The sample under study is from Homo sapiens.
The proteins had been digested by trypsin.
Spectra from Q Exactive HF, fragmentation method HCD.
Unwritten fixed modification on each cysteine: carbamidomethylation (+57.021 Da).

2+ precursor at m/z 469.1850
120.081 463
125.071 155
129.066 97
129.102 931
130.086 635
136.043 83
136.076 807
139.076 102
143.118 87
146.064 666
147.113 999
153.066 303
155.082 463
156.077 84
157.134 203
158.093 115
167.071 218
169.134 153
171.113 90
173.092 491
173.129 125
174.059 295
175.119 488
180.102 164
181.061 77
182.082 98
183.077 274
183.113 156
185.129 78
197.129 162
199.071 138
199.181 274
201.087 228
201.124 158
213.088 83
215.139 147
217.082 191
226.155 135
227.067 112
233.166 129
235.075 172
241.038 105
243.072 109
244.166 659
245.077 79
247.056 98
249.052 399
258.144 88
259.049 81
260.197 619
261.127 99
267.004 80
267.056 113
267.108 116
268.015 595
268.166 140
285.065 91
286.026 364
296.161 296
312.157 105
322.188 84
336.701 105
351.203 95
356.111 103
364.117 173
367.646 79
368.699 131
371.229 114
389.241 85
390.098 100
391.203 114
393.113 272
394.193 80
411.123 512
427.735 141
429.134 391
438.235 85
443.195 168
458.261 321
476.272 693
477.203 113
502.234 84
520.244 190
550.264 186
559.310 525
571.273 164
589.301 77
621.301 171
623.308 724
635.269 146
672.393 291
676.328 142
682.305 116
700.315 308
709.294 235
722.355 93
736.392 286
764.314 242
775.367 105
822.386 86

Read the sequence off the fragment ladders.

Precursor m/z 469.1850, charge 2+, neutral mass 936.355 Da.

The y series goes from the C-terminus, and its starting value is water plus a proton (19.018):
y1 147.113: +128.095 = K
y2 244.166: +97.053 = P
y3 391.203: +147.037 = M(+15.99)
y4 520.244: +129.041 = E
y5 635.269: +115.025 = D
y6 764.314: +129.045 = E
Beyond the last y ion, up to the whole peptide (MH+): 173.05 = M with the terminal +42.01

The sequence assigned to this spectrum is (+42.01)-MEDEM(+15.99)PK, and its computed mass is 936.357 Da.

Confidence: 0.99
Interpreted peaks:
147.113,y1
129.102,y1-H2O
146.064,a1
244.166,y2
130.086,y1-NH3
700.315,y6-CH4SO
174.059,b1
764.314,y6
520.244,y4
571.273,y5-CH4SO
635.269,y5
226.155,y2-H2O
391.203,y3
502.234,y4-H2O